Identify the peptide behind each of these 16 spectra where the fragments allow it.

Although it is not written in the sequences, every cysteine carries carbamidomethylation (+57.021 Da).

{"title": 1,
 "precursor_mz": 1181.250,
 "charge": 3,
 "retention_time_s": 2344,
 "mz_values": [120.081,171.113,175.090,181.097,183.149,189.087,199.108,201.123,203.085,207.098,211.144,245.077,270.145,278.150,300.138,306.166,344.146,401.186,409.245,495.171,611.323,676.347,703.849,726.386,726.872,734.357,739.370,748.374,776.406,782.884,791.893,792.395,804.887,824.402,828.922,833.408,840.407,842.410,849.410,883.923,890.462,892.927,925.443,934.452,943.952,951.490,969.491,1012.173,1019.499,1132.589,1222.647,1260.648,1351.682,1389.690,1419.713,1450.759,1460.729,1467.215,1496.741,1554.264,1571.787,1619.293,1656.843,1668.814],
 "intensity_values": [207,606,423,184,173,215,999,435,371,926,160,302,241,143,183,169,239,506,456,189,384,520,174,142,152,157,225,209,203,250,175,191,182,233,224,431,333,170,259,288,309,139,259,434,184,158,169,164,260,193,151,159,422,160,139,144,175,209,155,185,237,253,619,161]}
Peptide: MAPTPIPTRSPSDSSTASTPVAEQIERALDEVTS 99%
Molecular formula: C148H245N41O57S; Cleavages seen: 19 of 33
Peaks accounted for:
y2 +TS	207.098
y3 +V	306.166
y7	734.357
y8 +R	890.462
y9 +E	1019.499
y10 +I	1132.589
y11 +Q	1260.648
y12 +E	1389.690
y13 +A	1460.729
y15 +PV	1656.843
y15^2	828.922
b2 +MA	203.085
b3 +P	300.138
b4 +T	401.186
b6 +PI	611.323
b13	1351.682
b13^2	676.347
b17^2	849.410
b18^2 +S	892.927
b29^2	1496.741
b30^2 +D	1554.264
y2-H2O	189.087
b16-H2O^2	804.887
b17-H2O^2	840.407
b18-H2O^2	883.923
b19-H2O^2	934.452
a2	175.090
int(VA)	171.113
int(PT-H2O)	181.097
int(PI-CO)	183.149
int(PT)	199.108
int(VT)	201.123
int(PI)	211.144
int(DE)	245.077
int(APT)	270.145
int(DEV)	344.146
int(PTPI)	409.245

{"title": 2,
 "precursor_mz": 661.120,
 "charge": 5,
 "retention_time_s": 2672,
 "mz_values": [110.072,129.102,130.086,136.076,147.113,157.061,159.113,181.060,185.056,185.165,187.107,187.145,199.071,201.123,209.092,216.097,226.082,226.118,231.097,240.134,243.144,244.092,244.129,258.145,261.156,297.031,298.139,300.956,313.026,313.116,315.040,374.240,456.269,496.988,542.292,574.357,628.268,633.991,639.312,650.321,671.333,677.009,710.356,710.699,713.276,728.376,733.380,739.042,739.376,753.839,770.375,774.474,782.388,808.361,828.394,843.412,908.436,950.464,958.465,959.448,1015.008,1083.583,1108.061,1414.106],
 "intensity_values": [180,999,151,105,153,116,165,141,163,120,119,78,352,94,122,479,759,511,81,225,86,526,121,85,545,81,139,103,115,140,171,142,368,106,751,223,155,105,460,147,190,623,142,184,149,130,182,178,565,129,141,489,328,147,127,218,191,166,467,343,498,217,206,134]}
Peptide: NEEKDNLNESVITEEKETDGDHLSSLLNK isolated at M+1 90%
Molecular formula: C136H222N38O57; Cleavages seen: 12 of 28
Peaks accounted for:
y1 +K	147.113
y2 +N	261.156
y3 +L	374.240
y5 +SL	574.357
y7 +LS	774.474
y8^2 +H	456.269
y10 +GD	1083.583
y10^2	542.292
y15^2	843.412
y17^2 +TE	958.465
y17^3	639.312
y18^2 +I	1015.008
y18^3	677.009
y20^2 +SV	1108.061
y20^3	739.042
b2 +NE	244.092
y1-H2O	129.102
y1-NH3	130.086
y2-H2O	243.144
y2-NH3	244.129
b2-H2O	226.082
b6-NH3	713.276
b11-NH3^2	628.268
a2	216.097
int(SV-CO)	159.113
int(SV)	187.107
int(LS)	201.123
int(TE)	231.097
int(EK-H2O)	240.134
int(EK)	258.145
immonium H	110.072
y20^3 13C	739.376

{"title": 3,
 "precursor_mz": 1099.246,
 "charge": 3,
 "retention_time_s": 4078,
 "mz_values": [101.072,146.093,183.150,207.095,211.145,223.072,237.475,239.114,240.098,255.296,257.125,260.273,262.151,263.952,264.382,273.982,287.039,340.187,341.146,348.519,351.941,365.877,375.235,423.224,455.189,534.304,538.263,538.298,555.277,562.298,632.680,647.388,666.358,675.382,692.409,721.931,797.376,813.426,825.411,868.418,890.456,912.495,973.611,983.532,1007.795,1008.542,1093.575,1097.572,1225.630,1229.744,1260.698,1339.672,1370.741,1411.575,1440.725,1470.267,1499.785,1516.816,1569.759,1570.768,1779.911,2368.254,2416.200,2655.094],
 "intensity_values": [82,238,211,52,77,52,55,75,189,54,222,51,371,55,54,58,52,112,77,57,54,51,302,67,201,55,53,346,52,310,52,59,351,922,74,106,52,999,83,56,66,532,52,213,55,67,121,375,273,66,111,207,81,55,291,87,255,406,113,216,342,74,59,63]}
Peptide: (ac)-SVDKREYIIKLEPIETNQNAVFQYISR 90%
Molecular formula: C148H235N39O46; Cleavages seen: 13 of 26
Peaks accounted for:
y2 +SR	262.151
y3 +I	375.235
y4 +Y	538.298
y5 +Q	666.358
y6 +F	813.426
y7 +V	912.495
y8 +A	983.532
y9 +N	1097.572
y10 +Q	1225.630
y11 +N	1339.672
y12 +T	1440.725
y13 +E	1569.759
y15 +PI	1779.911
y15^2	890.456
prec-NH3^3	1093.575
int(PI-CO)	183.150
int(PI)	211.145
int(LEP)	340.187
int(VFQY)	538.263
int(PIETN)	555.277
int(REYI)	562.298
immonium Q	101.072

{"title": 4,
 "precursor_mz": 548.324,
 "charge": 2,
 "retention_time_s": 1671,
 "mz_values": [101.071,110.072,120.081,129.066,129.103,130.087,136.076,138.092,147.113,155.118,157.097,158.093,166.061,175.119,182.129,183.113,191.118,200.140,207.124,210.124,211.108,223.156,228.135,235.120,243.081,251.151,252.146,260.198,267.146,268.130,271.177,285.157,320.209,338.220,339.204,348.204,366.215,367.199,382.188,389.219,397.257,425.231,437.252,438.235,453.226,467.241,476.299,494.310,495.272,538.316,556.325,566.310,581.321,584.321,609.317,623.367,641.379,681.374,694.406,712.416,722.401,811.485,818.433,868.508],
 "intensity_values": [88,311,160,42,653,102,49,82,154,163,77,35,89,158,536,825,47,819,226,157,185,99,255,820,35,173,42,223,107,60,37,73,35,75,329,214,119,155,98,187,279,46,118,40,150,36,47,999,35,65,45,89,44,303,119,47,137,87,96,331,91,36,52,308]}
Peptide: QVGVAFPHIK 99%
Molecular formula: C52H82N14O12; Cleavages seen: 8 of 9
Peaks accounted for:
y1 +K	147.113
y2 +I	260.198
y3 +H	397.257
y4 +P	494.310
y5 +F	641.379
y6 +A	712.416
y7 +V	811.485
y8 +G	868.508
b2 +QV	228.135
b3 +G	285.157
y1-H2O	129.103
y1-NH3	130.087
y4-H2O	476.299
b2-H2O	210.124
b2-NH3	211.108
b3-H2O	267.146
b3-NH3	268.130
b4-H2O	366.215
b4-NH3	367.199
b5-H2O	437.252
b5-NH3	438.235
b6-H2O	584.321
b7-H2O	681.374
b8-H2O	818.433
a1	101.071
a2	200.140
int(VG)	157.097
int(PH-CO)	207.124
int(HI-CO)	223.156
int(PH)	235.120
int(HI)	251.151
int(PHI)	348.204
int(FPH)	382.188
int(AFPH)	453.226
int(FPHI)	495.272
immonium H	110.072
immonium F	120.081

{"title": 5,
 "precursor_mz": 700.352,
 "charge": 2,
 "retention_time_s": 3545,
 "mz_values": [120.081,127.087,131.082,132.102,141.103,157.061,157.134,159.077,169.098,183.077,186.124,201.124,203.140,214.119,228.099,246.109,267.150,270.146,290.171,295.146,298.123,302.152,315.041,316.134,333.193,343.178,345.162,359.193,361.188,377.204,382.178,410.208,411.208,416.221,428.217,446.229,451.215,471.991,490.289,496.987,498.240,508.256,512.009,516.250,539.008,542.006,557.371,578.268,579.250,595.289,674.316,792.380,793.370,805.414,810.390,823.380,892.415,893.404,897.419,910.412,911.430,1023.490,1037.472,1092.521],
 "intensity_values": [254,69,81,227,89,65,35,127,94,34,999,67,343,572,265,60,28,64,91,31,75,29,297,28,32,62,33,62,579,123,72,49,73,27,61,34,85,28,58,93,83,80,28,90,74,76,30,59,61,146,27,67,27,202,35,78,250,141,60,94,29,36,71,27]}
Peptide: NVFFSPMSISSAL 99%
Molecular formula: C64H98N14O19S; Cleavages seen: 10 of 12
Peaks accounted for:
y1 +L	132.102
y2 +A	203.140
y3 +S	290.171
y4 +S	377.204
y5 +I	490.289
y8 +PMS	805.414
b2 +NV	214.119
b3 +F	361.188
b4 +F	508.256
b5 +S	595.289
b7 +PM	823.380
b8 +S	910.412
b9 +I	1023.490
y4-H2O	359.193
b3-H2O	343.178
b5-NH3	578.268
b10-H2O	1092.521
a2	186.124
a3	333.193
int(SA-CO)	131.082
int(SA)	159.077
int(SI)	201.124
int(SSA-H2O)	228.099
int(SSA)	246.109
int(FF-CO)	267.150
int(FF)	295.146
int(SPM-H2O)	298.123
int(SPM)	316.134
int(FFS)	382.178
int(PMSIS)	516.250
immonium F	120.081

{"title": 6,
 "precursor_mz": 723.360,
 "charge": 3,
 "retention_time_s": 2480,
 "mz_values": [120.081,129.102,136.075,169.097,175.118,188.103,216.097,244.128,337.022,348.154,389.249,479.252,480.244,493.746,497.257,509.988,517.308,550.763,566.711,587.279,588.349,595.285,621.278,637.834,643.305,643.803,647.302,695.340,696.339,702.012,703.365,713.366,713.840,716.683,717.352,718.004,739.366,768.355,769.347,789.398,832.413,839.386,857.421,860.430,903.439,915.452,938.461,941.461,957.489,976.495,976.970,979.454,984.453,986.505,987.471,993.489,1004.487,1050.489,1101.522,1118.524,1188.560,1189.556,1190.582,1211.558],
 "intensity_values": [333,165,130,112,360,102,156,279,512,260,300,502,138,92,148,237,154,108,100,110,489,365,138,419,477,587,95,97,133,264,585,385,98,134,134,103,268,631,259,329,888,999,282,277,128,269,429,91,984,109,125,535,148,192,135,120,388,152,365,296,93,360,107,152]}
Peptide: KGGTVKAASGFNAM(ox)EDAQTLR 90%
Molecular formula: C90H150N28O32S; Cleavages seen: 8 of 20
Peaks accounted for:
y1 +R	175.118
y3 +TL	389.249
y4 +Q	517.308
y5 +A	588.349
y6 +D	703.365
y7 +E	832.413
y8 +M(ox)	979.454
y9 +A	1050.489
y8-CH4SO	915.452
y11-H2O^2	647.302
b2-NH3	169.097
prec-H2O^3	717.352
int(GGT)	216.097
immonium F	120.081

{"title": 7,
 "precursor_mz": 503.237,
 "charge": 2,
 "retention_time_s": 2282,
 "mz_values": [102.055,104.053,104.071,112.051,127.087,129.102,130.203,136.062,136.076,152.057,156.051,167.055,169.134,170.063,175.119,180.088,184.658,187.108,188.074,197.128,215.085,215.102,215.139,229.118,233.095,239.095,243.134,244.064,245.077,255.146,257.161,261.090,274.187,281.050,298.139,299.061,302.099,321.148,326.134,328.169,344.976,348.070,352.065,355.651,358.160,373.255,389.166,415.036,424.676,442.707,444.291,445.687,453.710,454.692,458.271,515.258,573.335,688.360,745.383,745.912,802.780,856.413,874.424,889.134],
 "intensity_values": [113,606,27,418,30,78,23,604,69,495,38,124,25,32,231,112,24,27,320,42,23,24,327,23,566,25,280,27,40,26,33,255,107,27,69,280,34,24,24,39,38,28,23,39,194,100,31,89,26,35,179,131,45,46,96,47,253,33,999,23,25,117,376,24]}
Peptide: MEGDEAVVR 99%
Molecular formula: C40H68N12O16S; Cleavages seen: 8 of 8
Peaks accounted for:
y1 +R	175.119
y2 +V	274.187
y3 +V	373.255
y4 +A	444.291
y5 +E	573.335
y6 +D	688.360
y7 +G	745.383
y8 +E	874.424
b2 +ME	261.090
y2-NH3	257.161
y8-H2O	856.413
a2	233.095
int(DE)	245.077
int(EGD)	302.099
immonium E	102.055
immonium M	104.053

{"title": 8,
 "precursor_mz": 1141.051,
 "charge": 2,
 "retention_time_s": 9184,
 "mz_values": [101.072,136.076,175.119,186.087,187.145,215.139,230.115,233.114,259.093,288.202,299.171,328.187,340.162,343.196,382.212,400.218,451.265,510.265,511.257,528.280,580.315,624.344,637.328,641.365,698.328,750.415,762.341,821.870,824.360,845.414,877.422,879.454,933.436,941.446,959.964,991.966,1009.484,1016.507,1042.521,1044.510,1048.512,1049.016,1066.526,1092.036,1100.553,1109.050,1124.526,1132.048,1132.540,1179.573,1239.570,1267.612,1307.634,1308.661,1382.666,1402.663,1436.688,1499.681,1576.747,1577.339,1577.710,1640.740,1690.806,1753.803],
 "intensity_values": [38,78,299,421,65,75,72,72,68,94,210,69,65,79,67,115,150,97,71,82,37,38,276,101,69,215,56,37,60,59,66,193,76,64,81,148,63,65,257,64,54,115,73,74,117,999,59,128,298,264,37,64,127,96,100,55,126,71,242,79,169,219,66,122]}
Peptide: GQLTQLGM(ox)EQHYELGEYIR 99%
Molecular formula: C99H153N27O33S; Cleavages seen: 16 of 18
Peaks accounted for:
y1 +R	175.119
y2 +I	288.202
y3 +Y	451.265
y4 +E	580.315
y5 +G	637.328
y6 +L	750.415
y7 +E	879.454
y8 +Y	1042.521
y9 +H	1179.573
y10 +Q	1307.634
y11 +E	1436.688
y13 +GM(ox)	1640.740
y14 +L	1753.803
y14^2	877.422
y15^2 +Q	941.446
y16^2 +T	991.966
y17^2 +L	1048.512
b2 +GQ	186.087
b3 +L	299.171
b4 +T	400.218
b5 +Q	528.280
b6 +L	641.365
b8 +GM(ox)	845.414
b11 +EQH	1239.570
b12 +Y	1402.663
y13-CH4SO	1576.747
y16-CH4SO^2	959.964
y17-CH4SO^2	1016.507
b4-H2O	382.212
b5-H2O	510.265
b5-NH3	511.257
b6-NH3	624.344
prec-CH4SO^2	1109.050
prec-H2O^2	1132.048
prec-NH3^2	1132.540
int(LT-CO)	187.145
int(LT)	215.139
int(TQ)	230.115
int(QLT)	343.196
immonium Q	101.072
immonium Y	136.076
y17^2 13C	1049.016

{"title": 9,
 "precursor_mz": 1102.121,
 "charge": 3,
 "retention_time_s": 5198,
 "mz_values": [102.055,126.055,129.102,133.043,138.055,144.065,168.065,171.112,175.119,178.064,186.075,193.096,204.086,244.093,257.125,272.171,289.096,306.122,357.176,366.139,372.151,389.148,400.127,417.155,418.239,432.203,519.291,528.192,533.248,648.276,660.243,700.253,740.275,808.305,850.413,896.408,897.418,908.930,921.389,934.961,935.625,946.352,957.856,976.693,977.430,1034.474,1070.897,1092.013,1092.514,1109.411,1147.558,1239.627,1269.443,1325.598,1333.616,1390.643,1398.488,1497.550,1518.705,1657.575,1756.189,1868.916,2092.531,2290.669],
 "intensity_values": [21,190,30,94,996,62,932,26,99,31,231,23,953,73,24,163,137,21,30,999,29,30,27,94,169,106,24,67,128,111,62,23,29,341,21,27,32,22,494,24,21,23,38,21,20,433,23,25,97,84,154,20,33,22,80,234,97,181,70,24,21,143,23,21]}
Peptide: GYETDHQDYCEVCQQGGEIILCDTCPR isolated at M+1 90%
Molecular formula: C134H203N39O51S4; Cleavages seen: 18 of 26
Peaks accounted for:
y1 +R	175.119
y2 +P	272.171
y3 +C	432.203
y4 +T	533.248
y5 +D	648.276
y6 +C	808.305
y7 +L	921.389
y8 +I	1034.474
y9 +I	1147.558
y11 +GE	1333.616
y12 +G	1390.643
y13 +Q	1518.705
b8	946.352
b9 +Y	1109.411
b10 +C	1269.443
b11 +E	1398.488
b12 +V	1497.550
b13 +C	1657.575
b12-H2O^2	740.275
a2	193.096
int(GGE)	244.093
int(GGEI)	357.176
int(QGGE)	372.151
int(CEV)	389.148
int(CQQ)	417.155
immonium E	102.055
immonium C(cam)	133.043

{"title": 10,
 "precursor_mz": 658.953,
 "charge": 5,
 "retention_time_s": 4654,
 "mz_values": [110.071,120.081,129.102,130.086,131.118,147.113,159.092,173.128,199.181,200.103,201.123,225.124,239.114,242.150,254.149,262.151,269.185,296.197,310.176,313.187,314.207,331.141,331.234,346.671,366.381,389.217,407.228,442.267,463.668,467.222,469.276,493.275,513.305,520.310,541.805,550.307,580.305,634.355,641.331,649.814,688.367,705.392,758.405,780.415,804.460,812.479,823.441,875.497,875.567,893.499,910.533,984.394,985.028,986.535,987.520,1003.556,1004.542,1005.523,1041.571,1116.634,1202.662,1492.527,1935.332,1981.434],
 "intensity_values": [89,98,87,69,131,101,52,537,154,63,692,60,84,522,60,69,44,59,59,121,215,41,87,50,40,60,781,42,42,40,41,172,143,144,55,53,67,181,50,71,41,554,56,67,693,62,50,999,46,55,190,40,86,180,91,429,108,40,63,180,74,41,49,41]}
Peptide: (ac)-GDPRTEWQLNAHRDKKSLLQAVANLPYK 90%
Molecular formula: C146H232N44O43; Cleavages seen: 10 of 27
Peaks accounted for:
y1 +K	147.113
y2 +Y	310.176
y3 +P	407.228
y4 +L	520.310
y5 +N	634.355
y6 +A	705.392
y7 +V	804.460
y8 +A	875.497
y9 +Q	1003.556
y10 +L	1116.634
y1-H2O	129.102
y1-NH3	130.086
y3-H2O	389.217
y6-NH3	688.367
y9-NH3	986.535
y10-NH3^2	550.307
prec^4	823.441
int(SL-CO)	173.128
int(QA)	200.103
int(SL)	201.123
int(QL)	242.150
int(SLL-H2O)	296.197
int(LQA)	313.187
int(SLL)	314.207
int(SLLQ)	442.267
immonium H	110.071
immonium W	159.092

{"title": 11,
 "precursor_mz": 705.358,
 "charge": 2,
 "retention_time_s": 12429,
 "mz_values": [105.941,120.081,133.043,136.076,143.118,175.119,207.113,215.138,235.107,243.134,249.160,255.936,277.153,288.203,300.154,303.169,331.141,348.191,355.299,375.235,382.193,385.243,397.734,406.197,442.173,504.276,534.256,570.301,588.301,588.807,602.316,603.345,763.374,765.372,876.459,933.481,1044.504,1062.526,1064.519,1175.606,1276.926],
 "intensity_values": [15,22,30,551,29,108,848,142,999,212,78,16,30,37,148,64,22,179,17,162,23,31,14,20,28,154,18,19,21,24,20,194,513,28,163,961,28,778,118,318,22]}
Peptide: AYLEGLCVESLR 99%
Molecular formula: C61H100N16O20S; Cleavages seen: 10 of 11
Peaks accounted for:
y1 +R	175.119
y2 +L	288.203
y3 +S	375.235
y4 +E	504.276
y5 +V	603.345
y6 +C	763.374
y6^2	382.193
y7 +L	876.459
y8 +G	933.481
y9 +E	1062.526
y10 +L	1175.606
y10^2	588.301
b2 +AY	235.107
b3 +L	348.191
b5 +EG	534.256
y9-H2O	1044.504
a2	207.113
int(LE-CO)	215.138
int(LE)	243.134
int(YL-CO)	249.160
int(YL)	277.153
int(LEG)	300.154
int(GLC)	331.141
int(YLE)	406.197
immonium C(cam)	133.043
immonium Y	136.076
y10^2 13C	588.807

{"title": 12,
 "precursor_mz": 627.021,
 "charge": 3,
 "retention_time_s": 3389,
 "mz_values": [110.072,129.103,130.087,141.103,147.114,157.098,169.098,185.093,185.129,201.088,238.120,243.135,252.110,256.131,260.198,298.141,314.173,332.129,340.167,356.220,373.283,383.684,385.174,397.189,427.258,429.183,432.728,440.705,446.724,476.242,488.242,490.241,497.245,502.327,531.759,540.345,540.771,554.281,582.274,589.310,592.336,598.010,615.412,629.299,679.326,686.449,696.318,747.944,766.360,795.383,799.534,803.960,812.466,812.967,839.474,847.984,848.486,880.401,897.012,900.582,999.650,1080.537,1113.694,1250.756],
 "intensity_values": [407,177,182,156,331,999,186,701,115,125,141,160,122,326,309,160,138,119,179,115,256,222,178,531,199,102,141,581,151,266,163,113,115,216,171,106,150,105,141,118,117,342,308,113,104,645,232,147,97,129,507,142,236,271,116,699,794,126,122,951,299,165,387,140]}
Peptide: SPAEMLHNVTLALELLK 99%
Molecular formula: C84H143N21O25S; Cleavages seen: 15 of 16
Peaks accounted for:
y1 +K	147.114
y2 +L	260.198
y3 +L	373.283
y4 +E	502.327
y5 +L	615.412
y6 +A	686.449
y7 +L	799.534
y8 +T	900.582
y9 +V	999.650
y10 +N	1113.694
y11 +H	1250.756
y13^2 +ML	747.944
y14^2 +E	812.466
y15^2 +A	847.984
y16^3 +P	598.010
b2 +SP	185.093
b3 +A	256.131
b4 +E	385.174
b6 +ML	629.299
b7 +H	766.360
b7^2	383.684
b8 +N	880.401
b8^2	440.705
b9^2 +V	490.241
y1-H2O	129.103
y1-NH3	130.087
y14-NH3^2	803.960
y15-NH3^2	839.474
b3-H2O	238.120
b10-H2O^2	531.759
a2	157.098
int(PA-CO)	141.103
int(PA)	169.098
int(LA)	185.129
int(AE)	201.088
int(LE)	243.135
int(HN)	252.110
int(PAE)	298.141
int(ALE)	314.173
int(AEM)	332.129
int(LEL)	356.220
int(LALE)	427.258
int(PAEM)	429.183
int(PAEMLH)	679.326
immonium H	110.072
y14^2 13C	812.967
y15^2 13C	848.486

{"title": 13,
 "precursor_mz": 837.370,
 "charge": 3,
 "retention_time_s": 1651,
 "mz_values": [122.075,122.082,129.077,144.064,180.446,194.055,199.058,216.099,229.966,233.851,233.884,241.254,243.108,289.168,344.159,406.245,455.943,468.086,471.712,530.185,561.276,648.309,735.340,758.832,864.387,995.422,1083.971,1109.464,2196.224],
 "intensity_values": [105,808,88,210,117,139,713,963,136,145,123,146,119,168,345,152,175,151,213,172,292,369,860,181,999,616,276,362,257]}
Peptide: SQQPYNNQGQQQNMESSGSQGGR 90%
Molecular formula: C97H152N36O41S; Cleavages seen: 8 of 22
Peaks accounted for:
y6	561.276
y7 +S	648.309
y8 +S	735.340
y9 +E	864.387
y10 +M	995.422
y11 +N	1109.464
y20^2	1083.971
b2 +SQ	216.099
b3 +Q	344.159
int(NQ)	243.108

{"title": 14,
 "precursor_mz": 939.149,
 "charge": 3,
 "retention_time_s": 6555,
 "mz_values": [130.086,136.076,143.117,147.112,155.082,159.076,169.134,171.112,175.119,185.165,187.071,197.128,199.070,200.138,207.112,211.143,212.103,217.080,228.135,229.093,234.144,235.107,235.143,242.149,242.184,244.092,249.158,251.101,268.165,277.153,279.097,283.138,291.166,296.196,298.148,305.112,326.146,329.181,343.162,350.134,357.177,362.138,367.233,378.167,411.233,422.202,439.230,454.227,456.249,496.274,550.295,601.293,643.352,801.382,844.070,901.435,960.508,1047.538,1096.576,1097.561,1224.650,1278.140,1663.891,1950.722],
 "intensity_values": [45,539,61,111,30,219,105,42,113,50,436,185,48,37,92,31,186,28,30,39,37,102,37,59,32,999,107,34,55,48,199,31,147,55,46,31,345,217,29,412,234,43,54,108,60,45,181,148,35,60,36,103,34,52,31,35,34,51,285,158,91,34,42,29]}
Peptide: DAGLVYDAYLAPNNLKPVVAEFYGSK isolated at M+1 55%; alternatively DAGLVYDAYLAPNN(deam)LKPVVAEFYGSK 15%; alternatively DAGLVYDAYLAPN(deam)NLKPVVAEFYGSK 15%
Peaks accounted for (top candidate):
y1 +K	147.112
y2 +S	234.144
y3 +G	291.166
y4 +Y	454.227
y5 +F	601.293
y7 +AE	801.382
y10 +PVV	1096.576
y11 +K	1224.650
b2 +DA	187.071
b3 +G	244.092
b4 +L	357.177
b5 +V	456.249
y1-NH3	130.086
a2	159.076
a4	329.181
int(GL-CO)	143.117
int(PV-CO)	169.134
int(GL)	171.112
int(PV)	197.128
int(NL-CO)	200.138
int(AY-CO)	207.112
int(PN)	212.103
int(NL)	228.135
int(NN)	229.093
int(AY)	235.107
int(AGL)	242.149
int(LK)	242.184
int(YL-CO)	249.158
int(YD-CO)	251.101
int(YL)	277.153
int(YD)	279.097
int(APN)	283.138
int(PVV)	296.196
int(PNN)	326.146
int(YDA)	350.134
int(PVVA)	367.233
int(VYD)	378.167
int(PNNL)	439.230
int(PVVAE)	496.274
immonium Y	136.076

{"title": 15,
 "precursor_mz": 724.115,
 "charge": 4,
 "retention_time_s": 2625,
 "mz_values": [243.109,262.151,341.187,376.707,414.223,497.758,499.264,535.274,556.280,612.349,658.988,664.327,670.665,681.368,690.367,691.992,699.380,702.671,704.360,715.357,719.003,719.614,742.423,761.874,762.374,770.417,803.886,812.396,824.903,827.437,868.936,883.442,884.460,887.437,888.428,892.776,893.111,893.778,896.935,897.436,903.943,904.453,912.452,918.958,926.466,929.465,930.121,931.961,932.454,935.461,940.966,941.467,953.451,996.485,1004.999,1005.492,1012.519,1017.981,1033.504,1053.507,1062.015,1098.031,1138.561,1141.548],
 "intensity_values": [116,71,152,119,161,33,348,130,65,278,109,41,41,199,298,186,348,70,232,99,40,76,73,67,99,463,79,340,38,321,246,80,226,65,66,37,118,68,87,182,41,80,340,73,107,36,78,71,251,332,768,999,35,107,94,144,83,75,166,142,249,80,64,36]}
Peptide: RVQDLSAGGQGSLTDSGPERRPEGPGAQA 90%
Molecular formula: C117H193N41O45; Cleavages seen: 10 of 28
Peaks accounted for:
y19^2	941.467
y20^2 +Q	1005.492
y20^3	670.665
y23^2 +AGG	1098.031
y24^2 +S	1141.548
b4	499.264
b5 +L	612.349
b6 +S	699.380
b7 +A	770.417
b8 +G	827.437
b8^2	414.223
b9 +G	884.460
b10 +Q	1012.519
b11^2 +G	535.274
b27^3	892.776
b28^3 +Q	935.461
y16-H2O^2	803.886
y18-H2O^2	903.943
y19-H2O^2	932.454
y20-H2O^2	996.485
y22-H2O^2	1053.507
b6-H2O	681.368
b6-H2O^2	341.187
b7-H2O^2	376.707
b10-H2O^2	497.758
b12-H2O	1138.561
a7	742.423
prec-H2O^4	719.614
int(GGQ)	243.109
y18-H2O^2 13C	904.453

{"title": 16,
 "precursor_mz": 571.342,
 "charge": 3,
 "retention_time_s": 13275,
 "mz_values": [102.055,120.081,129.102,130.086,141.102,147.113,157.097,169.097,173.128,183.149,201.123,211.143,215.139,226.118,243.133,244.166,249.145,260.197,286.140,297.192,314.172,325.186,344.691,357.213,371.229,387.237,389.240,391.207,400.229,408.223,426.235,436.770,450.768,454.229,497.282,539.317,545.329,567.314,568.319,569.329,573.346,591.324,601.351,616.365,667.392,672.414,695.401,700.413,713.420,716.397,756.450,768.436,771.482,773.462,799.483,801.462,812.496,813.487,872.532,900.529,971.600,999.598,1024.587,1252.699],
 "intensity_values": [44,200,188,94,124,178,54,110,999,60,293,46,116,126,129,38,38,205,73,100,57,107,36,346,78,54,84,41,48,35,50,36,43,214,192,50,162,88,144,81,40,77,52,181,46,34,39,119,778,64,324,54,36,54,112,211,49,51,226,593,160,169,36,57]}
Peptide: SLSFRPIVVPAGVELK 99%
Molecular formula: C80H134N20O21; Cleavages seen: 11 of 15
Peaks accounted for:
y1 +K	147.113
y2 +L	260.197
y3 +E	389.240
y5 +GV	545.329
y6 +A	616.365
y7 +P	713.420
y7^2	357.213
y14^2	756.450
b2 +SL	201.123
b5 +SFR	591.324
b6^2 +P	344.691
b7 +I	801.462
b8 +V	900.529
b8^2	450.768
b9 +V	999.598
y1-H2O	129.102
y1-NH3	130.086
y3-H2O	371.229
y7-H2O	695.401
a2	173.128
a7	773.462
a8	872.532
a9	971.600
int(PA-CO)	141.102
int(GV)	157.097
int(PA)	169.097
int(PI-CO)	183.149
int(PI)	211.143
int(EL-CO)	215.139
int(PAG)	226.118
int(EL)	243.133
int(GVE)	286.140
int(VPAG)	325.186
int(SFR)	391.207
int(PAGVE)	454.229
int(PAGVEL)	567.314
immonium E	102.055
immonium F	120.081

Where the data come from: The sample was obtained from Homo sapiens. Frag. method: HCD.